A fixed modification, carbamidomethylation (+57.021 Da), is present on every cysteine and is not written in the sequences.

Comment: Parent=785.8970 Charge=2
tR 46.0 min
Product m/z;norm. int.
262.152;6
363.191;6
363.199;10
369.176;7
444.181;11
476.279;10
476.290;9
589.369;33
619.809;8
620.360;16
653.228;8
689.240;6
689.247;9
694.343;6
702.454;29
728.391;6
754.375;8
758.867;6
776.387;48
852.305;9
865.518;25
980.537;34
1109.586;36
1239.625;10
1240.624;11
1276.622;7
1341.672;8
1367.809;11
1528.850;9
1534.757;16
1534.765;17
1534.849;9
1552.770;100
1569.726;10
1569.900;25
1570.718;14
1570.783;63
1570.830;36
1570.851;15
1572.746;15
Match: QTTMEDYILLTSR
Conf.: almost certain, 99%
Next best: none found
Modifications: none
Elemental formula: C67H111N17O24S
Precursor mass error: +5.5 ppm
Matched intensity: 39%
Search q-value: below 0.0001
Measured neutral mass: 1569.779 Da
Explained peaks: y2 (262.152), y3 (363.199), y4 (476.279), y5 (589.369), y6 (702.454), y7 (865.518), y8 (980.537), y9 (1109.586), y10 (1240.624), y11 (1341.672), b6-17 (689.247), b7-17 (852.305), precursor (1570.783)

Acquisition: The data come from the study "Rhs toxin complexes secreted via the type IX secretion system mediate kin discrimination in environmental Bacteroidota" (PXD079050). The sample was prepared from Chryseobacterium nematophagum. Recorded for this sample: material: culture supernatant (secreted proteins); time: overnight culture; extract: TCA precipitation. The proteins were cleaved with trypsin. Data were collected on timsTOF HT.